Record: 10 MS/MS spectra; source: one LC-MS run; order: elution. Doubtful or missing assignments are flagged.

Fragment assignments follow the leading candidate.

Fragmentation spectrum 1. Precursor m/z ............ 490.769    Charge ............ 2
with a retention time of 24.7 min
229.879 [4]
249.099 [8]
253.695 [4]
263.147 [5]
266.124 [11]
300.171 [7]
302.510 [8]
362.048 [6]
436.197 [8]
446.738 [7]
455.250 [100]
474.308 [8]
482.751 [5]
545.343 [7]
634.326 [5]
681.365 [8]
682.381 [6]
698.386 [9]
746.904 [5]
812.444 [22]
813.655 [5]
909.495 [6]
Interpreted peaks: 474.308 is y4+; 545.343 is y5+; 698.386 is y6+; 812.444 is y7+; 909.495 is y8+; 455.250 is y8++; 436.197 is b4+; 681.365 is y6-NH3+; 446.738 is y8-NH3++
Putative peptide: APNH(ox)AVVTR, 90%
Mods: oxidation on H4 | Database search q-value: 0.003

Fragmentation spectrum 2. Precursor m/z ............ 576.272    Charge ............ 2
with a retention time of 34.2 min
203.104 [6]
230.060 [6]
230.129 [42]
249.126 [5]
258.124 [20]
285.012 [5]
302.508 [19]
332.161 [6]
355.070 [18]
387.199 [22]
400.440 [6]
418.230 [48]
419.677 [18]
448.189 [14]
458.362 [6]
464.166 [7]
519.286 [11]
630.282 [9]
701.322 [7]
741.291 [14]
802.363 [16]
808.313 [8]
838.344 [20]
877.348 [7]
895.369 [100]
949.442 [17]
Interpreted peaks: 387.199 is y3+; 630.282 is y5+; 701.322 is y6+; 802.363 is y7+; 949.442 is y8+; 203.104 is b2+; 332.161 is b3-H2O+
Putative peptide: TTFTAQDPDR, 99%
Mods: none | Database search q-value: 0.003

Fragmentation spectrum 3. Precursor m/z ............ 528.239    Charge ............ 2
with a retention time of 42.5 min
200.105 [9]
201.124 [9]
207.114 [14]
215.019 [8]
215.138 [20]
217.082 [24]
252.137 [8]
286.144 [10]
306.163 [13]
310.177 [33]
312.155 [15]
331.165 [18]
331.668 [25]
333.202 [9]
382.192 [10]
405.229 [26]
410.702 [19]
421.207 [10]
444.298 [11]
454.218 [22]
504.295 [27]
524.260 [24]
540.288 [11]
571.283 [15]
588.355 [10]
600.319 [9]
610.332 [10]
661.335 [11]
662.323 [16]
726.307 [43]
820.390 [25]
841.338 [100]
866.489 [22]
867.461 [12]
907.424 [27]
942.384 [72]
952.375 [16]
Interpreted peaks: 306.163 is y2+; 405.229 is y3+; 504.295 is y4+; 726.307 is y5+; 841.338 is y6+; 942.384 is y7+; 215.138 is b2+; 312.155 is b3-H2O+; 217.082 is int(TD)
Putative peptide: LTDC(cys)VVMR, 90%
Mods: cysteinylation on C4 | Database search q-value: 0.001

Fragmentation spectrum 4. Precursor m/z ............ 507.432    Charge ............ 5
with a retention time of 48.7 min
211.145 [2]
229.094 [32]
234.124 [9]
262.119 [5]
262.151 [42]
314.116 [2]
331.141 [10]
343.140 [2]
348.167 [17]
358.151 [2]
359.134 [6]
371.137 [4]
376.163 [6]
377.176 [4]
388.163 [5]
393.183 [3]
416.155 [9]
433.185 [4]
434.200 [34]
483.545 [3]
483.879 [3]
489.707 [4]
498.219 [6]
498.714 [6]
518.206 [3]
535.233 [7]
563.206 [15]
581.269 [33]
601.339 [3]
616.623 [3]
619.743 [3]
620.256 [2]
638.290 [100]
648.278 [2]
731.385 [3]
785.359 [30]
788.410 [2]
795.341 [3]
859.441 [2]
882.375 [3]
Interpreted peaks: 262.151 is y2+; 377.176 is y3+; 434.200 is y4+; 581.269 is y5+; 638.290 is y6+; 785.359 is y7+; 393.183 is y7++; 882.375 is y8-NH3+; 498.219 is y10-H2O++; 498.714 is y10-NH3++; 229.094 is int(GGN); 234.124 is int(NF-CO); 262.119 is int(NF); 376.163 is int(GGNF)
Putative peptide: QEM(ox)QEVQSSRSGRGGNFGFGDSR as its M+1 isotope, 80%

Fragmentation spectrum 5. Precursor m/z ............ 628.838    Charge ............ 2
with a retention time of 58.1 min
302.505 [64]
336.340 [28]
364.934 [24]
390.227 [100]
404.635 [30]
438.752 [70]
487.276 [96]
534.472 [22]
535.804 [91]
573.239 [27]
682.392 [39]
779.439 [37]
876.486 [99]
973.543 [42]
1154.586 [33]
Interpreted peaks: 682.392 is y6+; 779.439 is y7+; 390.227 is y7++; 876.486 is y8+; 438.752 is y8++; 973.543 is y9+; 487.276 is y9++; 535.804 is y10++
Putative peptide: ADPPPPPLPAER, 90%
Mods: none | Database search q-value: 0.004

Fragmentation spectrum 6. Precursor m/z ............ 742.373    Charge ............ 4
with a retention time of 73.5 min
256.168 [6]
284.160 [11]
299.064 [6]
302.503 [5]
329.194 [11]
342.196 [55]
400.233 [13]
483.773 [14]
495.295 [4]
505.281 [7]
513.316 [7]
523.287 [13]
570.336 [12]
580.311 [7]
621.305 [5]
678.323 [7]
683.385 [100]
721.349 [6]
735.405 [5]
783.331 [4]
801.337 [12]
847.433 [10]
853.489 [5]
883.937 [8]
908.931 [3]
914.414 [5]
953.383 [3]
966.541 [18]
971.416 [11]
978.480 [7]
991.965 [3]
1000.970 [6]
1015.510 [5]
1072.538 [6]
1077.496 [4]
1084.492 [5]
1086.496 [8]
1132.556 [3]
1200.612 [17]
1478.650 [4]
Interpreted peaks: no ion series assigned
Putative peptide: none found

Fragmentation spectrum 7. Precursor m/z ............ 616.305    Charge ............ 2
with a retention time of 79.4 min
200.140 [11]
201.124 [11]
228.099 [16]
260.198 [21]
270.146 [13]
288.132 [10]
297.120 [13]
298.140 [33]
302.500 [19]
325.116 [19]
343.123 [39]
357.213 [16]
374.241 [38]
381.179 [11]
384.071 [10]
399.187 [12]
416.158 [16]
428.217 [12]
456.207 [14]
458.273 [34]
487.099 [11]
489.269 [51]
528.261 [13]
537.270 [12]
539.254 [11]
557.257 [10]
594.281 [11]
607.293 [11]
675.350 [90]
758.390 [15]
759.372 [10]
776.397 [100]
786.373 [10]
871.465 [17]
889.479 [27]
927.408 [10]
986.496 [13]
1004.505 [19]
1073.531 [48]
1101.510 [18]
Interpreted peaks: 260.198 is y2+; 374.241 is y3+; 489.269 is y4+; 675.350 is y5+; 776.397 is y6+; 889.479 is y7+; 986.496 is y8+; 1073.531 is y9+; 537.270 is y9++; 343.123 is b4+; 456.207 is b5+; 557.257 is b6+; 357.213 is y3-NH3+; 758.390 is y6-H2O+; 759.372 is y6-NH3+; 871.465 is y7-H2O+; 528.261 is y9-H2O++; 228.099 is b3-H2O+; 325.116 is b4-H2O+; 539.254 is b6-H2O+; 428.217 is a5+; 607.293 is precursor-H2O++; 298.140 is int(SD(-h2o)L); 399.187 is int(SD(-h2o)LT); 416.158 is int(WDN)
Putative peptide: SASD(-h2o)LTWDNLK, 65%; or SAS(-h2o)DLTWDNLK, 25%

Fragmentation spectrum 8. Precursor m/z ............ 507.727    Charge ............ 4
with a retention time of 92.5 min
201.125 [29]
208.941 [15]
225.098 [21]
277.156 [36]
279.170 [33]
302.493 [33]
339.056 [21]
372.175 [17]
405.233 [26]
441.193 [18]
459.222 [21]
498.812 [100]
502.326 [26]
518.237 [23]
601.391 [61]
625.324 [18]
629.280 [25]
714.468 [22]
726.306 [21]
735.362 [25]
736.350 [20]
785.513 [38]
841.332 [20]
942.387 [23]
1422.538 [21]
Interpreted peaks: 405.233 is y3+; 726.306 is y5+; 841.332 is y6+; 942.387 is y7+; 225.098 is b2+; 629.280 is b5+
Putative peptide: SHFEQWGTLTDC(cys)VVMR, 40%

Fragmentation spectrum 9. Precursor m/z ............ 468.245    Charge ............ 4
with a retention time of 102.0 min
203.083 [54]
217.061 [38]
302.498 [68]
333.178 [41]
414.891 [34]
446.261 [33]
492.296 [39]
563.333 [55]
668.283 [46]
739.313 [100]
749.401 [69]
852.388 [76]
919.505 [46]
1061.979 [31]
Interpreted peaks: 333.178 is y3+; 446.261 is y4+; 668.283 is y5+; 739.313 is y6+; 852.388 is y7+; 492.296 is b5+; 563.333 is b6+; 749.401 is b8+; 919.505 is b10+
Putative peptide: VAHALAEGLGVIAC(cys)IGEK, 90%
Mods: cysteinylation on C14 | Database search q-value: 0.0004

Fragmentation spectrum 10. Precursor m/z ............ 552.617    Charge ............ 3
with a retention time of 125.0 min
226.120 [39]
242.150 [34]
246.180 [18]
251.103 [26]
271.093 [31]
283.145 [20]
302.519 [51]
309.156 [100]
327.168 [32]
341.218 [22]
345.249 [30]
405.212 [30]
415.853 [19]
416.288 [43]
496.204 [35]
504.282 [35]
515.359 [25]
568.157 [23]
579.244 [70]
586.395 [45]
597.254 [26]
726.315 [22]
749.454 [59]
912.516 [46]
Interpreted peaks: 246.180 is y2+; 345.249 is y3+; 416.288 is y4+; 515.359 is y5+; 586.395 is y6+; 749.454 is y7+; 912.516 is y8+; 271.093 is b2+; 496.204 is b4+; 597.254 is b5+; 579.244 is b5-H2O+; 726.315 is b6-H2O+; 226.120 is int(PQ); 242.150 is int(AVA); 309.156 is int(PQT-H2O); 327.168 is int(PQT); 341.218 is int(AVAV); 405.212 is int(YAVA)
Putative peptide: (+26)-EDPQTFYYAVAVVK, 90%
Mods: an acetaldehyde adduct on the N-terminus | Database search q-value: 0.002

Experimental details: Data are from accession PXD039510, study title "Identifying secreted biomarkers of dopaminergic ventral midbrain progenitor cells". The biological source of the sample is Homo sapiens. Day 17 low-protein (0.2% N2) culture supernatant: urea denaturation, DTT/IAA, ethanol precipitation, trypsin digestion, iRT peptides; vesicles enriched by ultracentrifugation. Label-free DDA/DIA on Q Exactive HF-X. Experimental condition: method: label-free LC-MS/MS, Q Exactive HF-X. Protein digestion was performed with trypsin. Fragment ions were generated by HCD.